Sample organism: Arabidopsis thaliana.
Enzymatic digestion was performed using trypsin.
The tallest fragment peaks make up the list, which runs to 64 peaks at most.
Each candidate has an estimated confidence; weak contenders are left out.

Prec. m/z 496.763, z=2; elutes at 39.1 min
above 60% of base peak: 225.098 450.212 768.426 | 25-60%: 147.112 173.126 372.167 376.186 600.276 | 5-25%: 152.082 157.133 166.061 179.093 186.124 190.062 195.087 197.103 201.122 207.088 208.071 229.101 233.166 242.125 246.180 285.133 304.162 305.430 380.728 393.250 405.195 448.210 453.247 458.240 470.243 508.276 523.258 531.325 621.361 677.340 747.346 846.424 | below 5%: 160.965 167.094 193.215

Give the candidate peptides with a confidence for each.
SHFLDFVK [99%]

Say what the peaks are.
147.11 is y1; 197.10 is a2; 207.09 is b2-H2O; 225.10 is b2; 246.18 is y2; 285.13 is internal HF; 372.17 is b3; 376.19 is internal FLD; 393.25 is y3; 453.25 is y7²⁺; 508.28 is y4; 523.26 is internal FLDF; 600.28 is b5; 621.36 is y5; 747.35 is b6; 768.43 is y6

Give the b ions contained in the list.
b2, b3, b5 and b6.

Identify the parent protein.
(thale cress) hypothetical protein (At5g51960, A0A7G2FJG6), residues 30 to 37 (shared; other genes: 1).